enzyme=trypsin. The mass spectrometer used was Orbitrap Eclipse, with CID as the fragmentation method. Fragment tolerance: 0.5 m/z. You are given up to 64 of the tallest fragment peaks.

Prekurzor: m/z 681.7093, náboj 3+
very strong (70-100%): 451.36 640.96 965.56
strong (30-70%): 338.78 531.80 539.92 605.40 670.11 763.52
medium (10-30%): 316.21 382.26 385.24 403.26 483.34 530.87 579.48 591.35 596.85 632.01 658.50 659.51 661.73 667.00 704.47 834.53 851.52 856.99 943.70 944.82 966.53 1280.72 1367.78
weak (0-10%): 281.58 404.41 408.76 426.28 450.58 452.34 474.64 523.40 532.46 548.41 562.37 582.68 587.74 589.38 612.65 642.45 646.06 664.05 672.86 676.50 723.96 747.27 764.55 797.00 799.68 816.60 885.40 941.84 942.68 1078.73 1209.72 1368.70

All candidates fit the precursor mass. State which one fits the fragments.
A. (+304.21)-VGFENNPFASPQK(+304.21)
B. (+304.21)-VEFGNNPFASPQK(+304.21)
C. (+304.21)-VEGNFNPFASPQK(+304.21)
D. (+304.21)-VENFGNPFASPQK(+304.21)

Which one? C, (+304.21)-VEGNFNPFASPQK(+304.21).

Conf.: almost certain, 99%
Identified fragments: y3(2+) (338.78); y4(2+) (382.26); b5(2+) (426.28); y1 (451.36); y1 isotope (452.34); b6(2+) (483.34); y7-H2O(2+) (530.87); b7(2+) (531.80); y7(2+) (539.92); y2 (579.48); b8(2+) (605.40); b9-H2O(2+) (632.01); b9(2+) (640.96); y3-H2O (658.50); y9(2+) (670.11); y3 (676.50); b4 (704.47); b11-H2O(2+) (723.96); y4 (763.52); y4 isotope (764.55); b12(2+) (797.00); y5-H2O (816.60); y5 (834.53); b5 (851.52); b6 (965.56); b6 isotope (966.53); y7 (1078.73); b8 (1209.72); b9 (1280.72); b10 (1367.78); b10 isotope (1368.70)